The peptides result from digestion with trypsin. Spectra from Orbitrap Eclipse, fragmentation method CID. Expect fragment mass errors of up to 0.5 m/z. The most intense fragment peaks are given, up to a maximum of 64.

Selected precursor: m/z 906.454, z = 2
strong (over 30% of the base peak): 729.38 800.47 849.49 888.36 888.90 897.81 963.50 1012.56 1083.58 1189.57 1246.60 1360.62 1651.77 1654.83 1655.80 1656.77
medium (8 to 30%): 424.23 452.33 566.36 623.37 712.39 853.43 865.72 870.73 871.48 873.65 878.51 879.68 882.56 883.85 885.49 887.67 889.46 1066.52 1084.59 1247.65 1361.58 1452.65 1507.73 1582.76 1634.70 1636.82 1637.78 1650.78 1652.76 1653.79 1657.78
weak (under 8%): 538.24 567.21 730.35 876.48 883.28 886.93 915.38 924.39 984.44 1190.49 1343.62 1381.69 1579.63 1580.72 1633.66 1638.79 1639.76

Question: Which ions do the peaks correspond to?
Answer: a1 424.23; b1 452.33; b2 566.36; b2 isotope 567.21; b3 623.37; y7-NH3 712.39; y7 729.38; y7 isotope 730.35; y8 800.47; b5 849.49; parent-H2O++ 897.81; y9 963.50; a6 984.44; b6 1012.56; b7-NH3 1066.52; b7 1083.58; b7 isotope 1084.59; y11 1189.57; y11 isotope 1190.49; y12 1246.60; y12 isotope 1247.65; y13-NH3 1343.62; y13 1360.62; y13 isotope 1361.58; b10 1381.69; b11 1452.65; b13 1637.78; b13 isotope 1638.79

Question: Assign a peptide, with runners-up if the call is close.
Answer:
* [TMTpro]-FNGPEYAPSNAGQR: 0.99

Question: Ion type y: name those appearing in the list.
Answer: y7, y8, y9, y11, y12 and y13.

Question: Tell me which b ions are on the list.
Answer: b1, b2, b3, b5, b6, b7, b10, b11 and b13.